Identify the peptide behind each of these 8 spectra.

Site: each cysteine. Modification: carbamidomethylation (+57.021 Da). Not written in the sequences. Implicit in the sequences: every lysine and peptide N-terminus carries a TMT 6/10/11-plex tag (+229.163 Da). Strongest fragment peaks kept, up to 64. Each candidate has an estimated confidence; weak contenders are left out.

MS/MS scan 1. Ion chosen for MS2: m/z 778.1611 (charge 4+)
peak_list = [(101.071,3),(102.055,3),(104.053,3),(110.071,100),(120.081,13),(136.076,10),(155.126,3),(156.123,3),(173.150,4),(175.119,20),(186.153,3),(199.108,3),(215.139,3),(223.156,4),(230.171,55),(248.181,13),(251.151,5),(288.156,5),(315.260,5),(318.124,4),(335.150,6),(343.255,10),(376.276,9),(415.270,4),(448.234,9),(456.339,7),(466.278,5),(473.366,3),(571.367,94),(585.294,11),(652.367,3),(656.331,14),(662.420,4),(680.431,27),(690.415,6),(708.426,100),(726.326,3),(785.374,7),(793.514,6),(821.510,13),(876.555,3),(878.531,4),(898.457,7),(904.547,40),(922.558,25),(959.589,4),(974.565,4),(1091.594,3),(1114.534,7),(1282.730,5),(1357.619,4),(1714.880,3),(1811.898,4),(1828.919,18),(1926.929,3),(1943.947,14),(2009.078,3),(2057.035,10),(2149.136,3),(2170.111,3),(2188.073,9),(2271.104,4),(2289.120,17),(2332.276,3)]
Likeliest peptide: ILDHLTMIDNKNESELEAHLCR
Estimated confidence: near certain
Error: +1.6 ppm; Bonds covered: 19 of 21; Species: Homo sapiens; Observed mass: 3108.615 Da
Labelled peaks:
m/z 102.055: Imm-E
m/z 104.053: Imm-M
m/z 110.071: Imm-H
m/z 175.119: y1
m/z 215.139: internal-LT
m/z 223.156: internal-HL-CO
m/z 230.171: tag ion
m/z 251.151: internal-HL
m/z 315.260: a1
m/z 318.124: y2-NH3
m/z 335.150: y2
m/z 343.255: b1
m/z 448.234: y3
m/z 456.339: b2
m/z 571.367: b3
m/z 585.294: y4
m/z 656.331: y5
m/z 680.431: a4
m/z 690.415: b4-H2O
m/z 708.426: b4
m/z 785.374: y6
m/z 793.514: a5
m/z 821.510: b5
m/z 898.457: y7
m/z 904.547: b6-H2O
m/z 922.558: b6
m/z 1114.534: y9
m/z 1357.619: y11
m/z 1714.880: y12
m/z 1811.898: y13-NH3
m/z 1828.919: y13
m/z 1926.929: y14-NH3
m/z 1943.947: y14
m/z 2057.035: y15
m/z 2188.073: y16
m/z 2271.104: y17-H2O
m/z 2289.120: y17

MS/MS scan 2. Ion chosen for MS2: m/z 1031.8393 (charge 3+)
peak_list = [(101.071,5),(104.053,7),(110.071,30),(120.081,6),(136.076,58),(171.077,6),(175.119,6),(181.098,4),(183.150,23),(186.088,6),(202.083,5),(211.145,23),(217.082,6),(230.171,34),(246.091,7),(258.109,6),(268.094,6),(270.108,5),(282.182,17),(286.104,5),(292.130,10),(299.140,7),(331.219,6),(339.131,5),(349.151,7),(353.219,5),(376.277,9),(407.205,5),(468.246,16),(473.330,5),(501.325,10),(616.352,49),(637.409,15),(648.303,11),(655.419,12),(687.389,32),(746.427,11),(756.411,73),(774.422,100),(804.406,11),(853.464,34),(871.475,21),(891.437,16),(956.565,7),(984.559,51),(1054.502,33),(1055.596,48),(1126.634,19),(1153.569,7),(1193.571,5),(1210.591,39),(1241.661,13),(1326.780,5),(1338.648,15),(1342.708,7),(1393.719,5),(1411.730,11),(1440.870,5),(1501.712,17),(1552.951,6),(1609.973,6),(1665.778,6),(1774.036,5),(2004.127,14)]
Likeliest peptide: TGLDASPLAADTSYYQGVYSRPIMNSS
Estimated confidence: near certain
Error: -0.1 ppm; Bonds covered: 19 of 26; Species: Homo sapiens; Observed mass: 3092.496 Da
Labelled peaks:
m/z 101.071: Imm-Q
m/z 104.053: Imm-M
m/z 136.076: Imm-Y
m/z 183.150: internal-PL-CO
m/z 186.088: internal-QG
m/z 202.083: internal-NS
m/z 211.145: internal-PL
m/z 217.082: internal-DT
m/z 230.171: tag ion
m/z 246.091: internal-MN
m/z 258.109: internal-AAD
m/z 282.182: internal-PLA
m/z 292.130: internal-YQ
m/z 331.219: b1
m/z 349.151: internal-YQG
m/z 353.219: internal-PLAA
m/z 407.205: internal-YSR
m/z 468.246: internal-PLAAD
m/z 473.330: a3
m/z 501.325: b3
m/z 616.352: b4
m/z 648.303: y6
m/z 687.389: b5
m/z 746.427: a6
m/z 756.411: b6-H2O
m/z 774.422: b6
m/z 804.406: y7
m/z 853.464: b7-H2O
m/z 871.475: b7
m/z 891.437: y8
m/z 956.565: a8
m/z 984.559: b8
m/z 1054.502: y9
m/z 1055.596: b9
m/z 1126.634: b10
m/z 1153.569: y10
m/z 1193.571: y11-NH3
m/z 1210.591: y11
m/z 1241.661: b11
m/z 1338.648: y12
m/z 1342.708: b12
m/z 1411.730: b13-H2O
m/z 1501.712: y13

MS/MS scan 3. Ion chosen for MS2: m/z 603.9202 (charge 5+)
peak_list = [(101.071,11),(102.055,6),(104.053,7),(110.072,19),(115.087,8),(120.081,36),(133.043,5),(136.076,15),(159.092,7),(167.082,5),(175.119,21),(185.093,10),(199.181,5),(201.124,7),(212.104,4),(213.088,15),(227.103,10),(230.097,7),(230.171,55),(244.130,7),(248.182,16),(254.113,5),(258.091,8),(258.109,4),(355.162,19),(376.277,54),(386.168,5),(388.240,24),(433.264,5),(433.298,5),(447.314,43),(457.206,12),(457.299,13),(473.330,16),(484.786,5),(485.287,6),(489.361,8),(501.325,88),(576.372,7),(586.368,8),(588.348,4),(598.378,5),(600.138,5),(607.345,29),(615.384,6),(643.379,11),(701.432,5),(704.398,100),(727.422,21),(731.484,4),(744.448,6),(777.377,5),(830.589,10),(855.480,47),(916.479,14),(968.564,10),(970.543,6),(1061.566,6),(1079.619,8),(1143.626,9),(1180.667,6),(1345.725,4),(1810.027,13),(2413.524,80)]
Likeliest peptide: SAIPEQIISSTLSSPSSNAPDPCAK
Estimated confidence: very likely
Error: +0.3 ppm; Bonds covered: 11 of 24; Observed mass: 3014.565 Da
Labelled peaks:
m/z 101.071: Imm-Q
m/z 102.055: Imm-E
m/z 133.043: Imm-C(cam)
m/z 167.082: internal-SP-H2O
m/z 185.093: internal-SP
m/z 201.124: internal-IS
m/z 213.088: internal-PD
m/z 227.103: internal-PE
m/z 230.097: internal-PC-CO
m/z 230.171: tag ion
m/z 258.091: internal-PC
m/z 258.109: internal-EQ
m/z 355.162: internal-PEQ
m/z 376.277: y1
m/z 386.168: internal-PSSN
m/z 388.240: b2
m/z 447.314: y2
m/z 457.206: internal-PSSNA
m/z 473.330: a3
m/z 501.325: b3
m/z 598.378: b4
m/z 607.345: y3
m/z 704.398: y4
m/z 727.422: b5
m/z 855.480: b6
m/z 916.479: y6
m/z 968.564: b7

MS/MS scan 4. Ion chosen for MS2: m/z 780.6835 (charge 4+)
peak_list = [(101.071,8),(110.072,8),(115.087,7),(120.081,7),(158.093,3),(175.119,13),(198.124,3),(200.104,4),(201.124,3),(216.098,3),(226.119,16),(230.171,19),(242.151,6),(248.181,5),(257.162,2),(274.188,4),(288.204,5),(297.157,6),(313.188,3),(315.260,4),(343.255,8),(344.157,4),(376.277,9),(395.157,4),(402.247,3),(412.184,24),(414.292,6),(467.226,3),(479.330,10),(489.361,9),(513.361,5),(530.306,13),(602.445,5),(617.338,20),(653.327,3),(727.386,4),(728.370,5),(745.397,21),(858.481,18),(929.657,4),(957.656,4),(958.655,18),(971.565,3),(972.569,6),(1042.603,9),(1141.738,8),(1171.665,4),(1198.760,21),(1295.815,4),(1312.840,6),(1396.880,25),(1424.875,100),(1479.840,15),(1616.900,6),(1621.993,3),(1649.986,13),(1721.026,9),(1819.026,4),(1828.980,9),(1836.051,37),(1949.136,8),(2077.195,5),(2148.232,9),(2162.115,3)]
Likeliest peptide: ALKGQFNFDHPDAFDNELILK
Estimated confidence: very likely
Error: -0.4 ppm; Bonds covered: 8 of 20; Species: Homo sapiens; Observed mass: 3118.705 Da
Labelled peaks:
m/z 101.071: Imm-Q
m/z 110.072: Imm-H
m/z 120.081: Imm-F
m/z 230.171: tag ion
m/z 376.277: y1
m/z 414.292: b2
m/z 489.361: y2
m/z 602.445: y3
m/z 1479.840: b9
m/z 1616.900: b10
m/z 1828.980: b12
m/z 2162.115: b15

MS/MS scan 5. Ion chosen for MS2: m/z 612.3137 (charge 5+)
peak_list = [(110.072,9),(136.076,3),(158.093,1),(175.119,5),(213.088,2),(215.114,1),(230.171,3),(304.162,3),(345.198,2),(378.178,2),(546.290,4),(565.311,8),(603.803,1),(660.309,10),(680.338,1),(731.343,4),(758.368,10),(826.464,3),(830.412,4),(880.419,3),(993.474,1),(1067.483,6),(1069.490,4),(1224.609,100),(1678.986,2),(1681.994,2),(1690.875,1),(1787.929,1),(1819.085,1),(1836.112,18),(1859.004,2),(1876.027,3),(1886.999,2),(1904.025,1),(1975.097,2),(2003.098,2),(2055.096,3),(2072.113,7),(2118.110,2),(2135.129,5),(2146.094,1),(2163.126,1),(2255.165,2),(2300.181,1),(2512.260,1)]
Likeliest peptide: ERPVDREPVDREPVVCHPDLEER
Estimated confidence: very likely
Error: +0.7 ppm; Bonds covered: 8 of 22; Species: Homo sapiens; Observed mass: 3056.532 Da
Labelled peaks:
m/z 110.072: Imm-H
m/z 158.093: y1-NH3
m/z 175.119: y1
m/z 230.171: tag ion
m/z 304.162: y2
m/z 546.290: y4
m/z 731.343: y12-H2O^2+
m/z 758.368: y6
m/z 826.464: b5
m/z 1690.875: b12-NH3
m/z 1787.929: b13-NH3
m/z 1876.027: a14
m/z 1886.999: b14-NH3
m/z 1904.025: b14
m/z 1975.097: a15
m/z 2003.098: b15
m/z 2135.129: a16
m/z 2146.094: b16-NH3
m/z 2163.126: b16
m/z 2300.181: b17
m/z 2512.260: b19

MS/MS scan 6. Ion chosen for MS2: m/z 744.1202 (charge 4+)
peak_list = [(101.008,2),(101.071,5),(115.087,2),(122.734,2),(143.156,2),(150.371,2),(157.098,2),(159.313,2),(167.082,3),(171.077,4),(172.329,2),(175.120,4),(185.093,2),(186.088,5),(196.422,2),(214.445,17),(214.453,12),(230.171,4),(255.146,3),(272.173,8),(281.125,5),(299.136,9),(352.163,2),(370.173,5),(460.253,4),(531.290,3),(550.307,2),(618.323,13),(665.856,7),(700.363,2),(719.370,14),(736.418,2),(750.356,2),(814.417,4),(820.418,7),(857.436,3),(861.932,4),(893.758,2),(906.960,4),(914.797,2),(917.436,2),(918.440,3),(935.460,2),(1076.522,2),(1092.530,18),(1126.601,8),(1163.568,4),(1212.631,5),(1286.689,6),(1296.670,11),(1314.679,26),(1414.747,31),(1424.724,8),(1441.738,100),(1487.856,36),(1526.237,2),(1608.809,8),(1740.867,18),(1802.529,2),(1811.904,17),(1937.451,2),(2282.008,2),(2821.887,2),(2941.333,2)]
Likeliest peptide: SQNRPQGQSTQPSNAAGTNTTSASTPR
Estimated confidence: very likely
Error: +0.6 ppm; Bonds covered: 11 of 26; Species: Homo sapiens; Observed mass: 2972.452 Da
Labelled peaks:
m/z 101.071: Imm-Q
m/z 157.098: internal-PS-CO
m/z 167.082: internal-PS-H2O
m/z 175.120: y1
m/z 185.093: internal-PS
m/z 186.088: internal-QG
m/z 230.171: tag ion
m/z 255.146: y2-NH3
m/z 272.173: y2
m/z 281.125: internal-PSN-H2O
m/z 299.136: internal-PSN
m/z 370.173: internal-PSNA
m/z 460.253: y4
m/z 531.290: y5
m/z 618.323: y6
m/z 719.370: y7
m/z 820.418: y8
m/z 917.436: y9-NH3
m/z 1092.530: y11
m/z 1163.568: y12
m/z 1212.631: b9
m/z 1441.738: b11
m/z 1608.809: b13-NH3

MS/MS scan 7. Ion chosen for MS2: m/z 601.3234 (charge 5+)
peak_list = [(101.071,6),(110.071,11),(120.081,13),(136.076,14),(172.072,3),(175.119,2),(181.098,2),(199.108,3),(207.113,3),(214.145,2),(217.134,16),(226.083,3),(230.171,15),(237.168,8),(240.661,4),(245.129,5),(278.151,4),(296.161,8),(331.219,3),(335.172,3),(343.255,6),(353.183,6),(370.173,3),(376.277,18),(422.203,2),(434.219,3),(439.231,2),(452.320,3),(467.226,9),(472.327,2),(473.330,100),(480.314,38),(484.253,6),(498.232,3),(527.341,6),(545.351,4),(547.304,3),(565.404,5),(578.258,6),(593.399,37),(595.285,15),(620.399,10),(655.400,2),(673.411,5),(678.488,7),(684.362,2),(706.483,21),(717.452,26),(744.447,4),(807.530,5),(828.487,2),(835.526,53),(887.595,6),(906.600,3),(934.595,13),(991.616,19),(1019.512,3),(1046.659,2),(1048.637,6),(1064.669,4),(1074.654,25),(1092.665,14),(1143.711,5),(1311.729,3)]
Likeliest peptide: TLTQAYFSPERPLHLSFTHLVCR
Estimated confidence: very likely
Error: +0.2 ppm; Bonds covered: 9 of 22; Species: Homo sapiens; Observed mass: 3001.581 Da
Labelled peaks:
m/z 101.071: Imm-Q
m/z 110.071: Imm-H
m/z 120.081: Imm-F
m/z 136.076: Imm-Y
m/z 175.119: y1
m/z 230.171: tag ion
m/z 331.219: b1
m/z 434.219: y3
m/z 527.341: b3-H2O
m/z 545.351: b3
m/z 547.304: y4
m/z 655.400: b4-H2O
m/z 673.411: b4
m/z 684.362: y5
m/z 744.447: b5
m/z 1019.512: y8

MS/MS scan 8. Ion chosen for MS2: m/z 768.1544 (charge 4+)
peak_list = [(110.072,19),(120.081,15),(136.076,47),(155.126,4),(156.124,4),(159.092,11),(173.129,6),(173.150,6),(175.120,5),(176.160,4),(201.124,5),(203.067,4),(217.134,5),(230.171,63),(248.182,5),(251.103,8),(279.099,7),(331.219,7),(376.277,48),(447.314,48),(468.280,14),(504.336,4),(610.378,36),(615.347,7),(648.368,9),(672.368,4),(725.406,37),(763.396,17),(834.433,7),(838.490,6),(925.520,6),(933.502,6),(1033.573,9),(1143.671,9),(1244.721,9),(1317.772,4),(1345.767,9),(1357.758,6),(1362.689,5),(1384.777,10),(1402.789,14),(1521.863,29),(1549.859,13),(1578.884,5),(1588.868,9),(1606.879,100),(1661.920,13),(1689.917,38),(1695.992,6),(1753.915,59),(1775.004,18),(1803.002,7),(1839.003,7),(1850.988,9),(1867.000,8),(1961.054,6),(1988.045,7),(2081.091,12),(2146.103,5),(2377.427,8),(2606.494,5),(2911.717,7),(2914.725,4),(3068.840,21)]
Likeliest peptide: THFGGGKTTGFGM(+15.99)IYDSLDYAK
Estimated confidence: near certain
Error: -0.0 ppm; Bonds covered: 18 of 21; Species: Homo sapiens; Observed mass: 3068.588 Da
Labelled peaks:
m/z 110.072: Imm-H
m/z 120.081: Imm-F
m/z 136.076: Imm-Y
m/z 173.129: internal-SL-CO
m/z 201.124: internal-SL
m/z 203.067: internal-DS
m/z 230.171: tag ion
m/z 251.103: internal-YD-CO
m/z 279.099: internal-YD
m/z 331.219: b1
m/z 376.277: y1
m/z 447.314: y2
m/z 468.280: b2
m/z 610.378: y3
m/z 615.347: b3
m/z 672.368: b4
m/z 725.406: y4
m/z 838.490: y5
m/z 925.520: y6
m/z 1143.671: b7
m/z 1244.721: b8
m/z 1317.772: a9
m/z 1345.767: b9
m/z 1384.777: b10-H2O
m/z 1402.789: b10
m/z 1521.863: a11
m/z 1549.859: b11
m/z 1578.884: a12
m/z 1588.868: b12-H2O
m/z 1606.879: b12
m/z 1689.917: b13-CH4SO
m/z 1753.915: b13
m/z 1803.002: b14-CH4SO
m/z 1839.003: a14
m/z 1867.000: b14
m/z 2081.091: b16-CH4SO

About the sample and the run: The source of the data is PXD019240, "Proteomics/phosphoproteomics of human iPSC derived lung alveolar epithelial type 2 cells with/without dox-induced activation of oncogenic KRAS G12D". The sample was obtained from Homo sapiens. The digestion used trypsin. Acquisition instrument: Q Exactive HF-X. Processing: isotope clusters collapsed and converted to charge 1; other peaks left as measured.